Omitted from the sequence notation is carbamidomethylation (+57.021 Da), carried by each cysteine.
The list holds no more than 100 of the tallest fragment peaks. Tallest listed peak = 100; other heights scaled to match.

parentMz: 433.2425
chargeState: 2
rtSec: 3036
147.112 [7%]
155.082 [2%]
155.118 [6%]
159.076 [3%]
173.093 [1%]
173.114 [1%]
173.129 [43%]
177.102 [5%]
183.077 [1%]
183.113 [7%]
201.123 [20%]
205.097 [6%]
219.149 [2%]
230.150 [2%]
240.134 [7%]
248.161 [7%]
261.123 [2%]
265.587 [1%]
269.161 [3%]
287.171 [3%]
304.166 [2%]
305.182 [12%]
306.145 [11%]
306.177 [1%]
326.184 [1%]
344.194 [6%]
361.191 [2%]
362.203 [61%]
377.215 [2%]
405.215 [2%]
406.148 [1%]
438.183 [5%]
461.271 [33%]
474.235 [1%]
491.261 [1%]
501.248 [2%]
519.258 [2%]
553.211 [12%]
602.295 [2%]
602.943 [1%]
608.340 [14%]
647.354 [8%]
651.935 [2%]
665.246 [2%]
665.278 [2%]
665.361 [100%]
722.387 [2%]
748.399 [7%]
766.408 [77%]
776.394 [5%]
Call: VTGFVGGTK
Match probability: 0.99
Chemical formula: C39H64N10O12
Intensity explained: 87%
Cleavages seen: 8 of 8
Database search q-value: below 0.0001
Species: Bdellovibrio bacteriovorus
Measured neutral mass: 864.470 Da
Order not shown by the fragments: none
Ions assigned: 147.112 y1; 248.161 y2; 305.182 y3; 362.203 y4; 461.271 y5; 608.340 y6; 665.361 y7; 766.408 y8; 201.123 b2; 405.215 b4; 287.171 y3-H2O; 344.194 y4-H2O; 173.093 y4-NH3++; 647.354 y7-H2O; 748.399 y8-H2O; 183.113 b2-H2O; 240.134 b3-H2O; 173.129 a2; 230.150 a3; 377.215 a4; 159.076 int(TG); 177.102 int(GF-CO); 205.097 int(GF); 304.166 int(GFV); 306.145 int(TGF)

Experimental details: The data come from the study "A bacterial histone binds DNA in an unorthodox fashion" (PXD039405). Conditions of this sample: organism: Bdellovibrio bacteriovorus; material: cells; extract: whole cell extract; method: Q Exactive, HCD, 120 min gradient. Digestion enzyme: trypsin. The fragmentation method was HCD.